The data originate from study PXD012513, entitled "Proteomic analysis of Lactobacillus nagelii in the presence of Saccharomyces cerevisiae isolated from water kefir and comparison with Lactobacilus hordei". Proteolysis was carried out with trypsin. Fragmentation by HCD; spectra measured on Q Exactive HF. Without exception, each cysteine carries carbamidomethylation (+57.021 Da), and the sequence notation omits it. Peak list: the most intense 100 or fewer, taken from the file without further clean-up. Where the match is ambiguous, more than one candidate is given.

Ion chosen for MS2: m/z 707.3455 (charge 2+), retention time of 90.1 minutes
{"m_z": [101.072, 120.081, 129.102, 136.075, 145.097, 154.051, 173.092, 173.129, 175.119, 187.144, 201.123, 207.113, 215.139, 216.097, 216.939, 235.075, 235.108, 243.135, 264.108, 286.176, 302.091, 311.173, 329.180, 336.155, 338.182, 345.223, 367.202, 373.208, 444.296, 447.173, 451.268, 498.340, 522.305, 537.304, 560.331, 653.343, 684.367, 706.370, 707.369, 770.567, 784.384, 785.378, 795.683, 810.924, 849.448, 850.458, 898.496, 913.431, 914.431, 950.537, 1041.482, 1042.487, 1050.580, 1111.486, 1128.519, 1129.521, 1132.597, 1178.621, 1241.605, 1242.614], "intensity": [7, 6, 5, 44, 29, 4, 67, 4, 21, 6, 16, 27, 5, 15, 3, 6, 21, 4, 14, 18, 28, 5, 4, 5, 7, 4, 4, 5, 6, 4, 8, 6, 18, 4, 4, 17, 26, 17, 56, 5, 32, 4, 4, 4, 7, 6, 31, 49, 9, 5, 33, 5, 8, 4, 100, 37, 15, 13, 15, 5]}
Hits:
1) TAISQEMMALYR | 99%
Mods: none
Molecular formula: C60H100N16O19S2
Calculated monoisotopic mass: 1412.6792 Da
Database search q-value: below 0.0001
From protein: OxaA (BSQ49_04835, A0A3Q8CBY9)
Precursor neutral mass: 1412.676 Da
Fragment annotation:
101.072: immonium Q
136.075: immonium Y
145.097: a2
173.092: b2
173.129: internal IS-CO
175.119: y1
201.123: internal IS
216.097: internal SQ
286.176: b3
311.173: internal ISQ-H2O
329.180: internal ISQ
338.182: y2
373.208: b4
451.268: y3
522.305: y4
653.343: y5
784.384: y6
913.431: y7
914.431: y7 isotope
1041.482: y8
1042.487: y8 isotope
1111.486: y9-NH3
1128.519: y9
1129.521: y9 isotope
1241.605: y10
1242.614: y10 isotope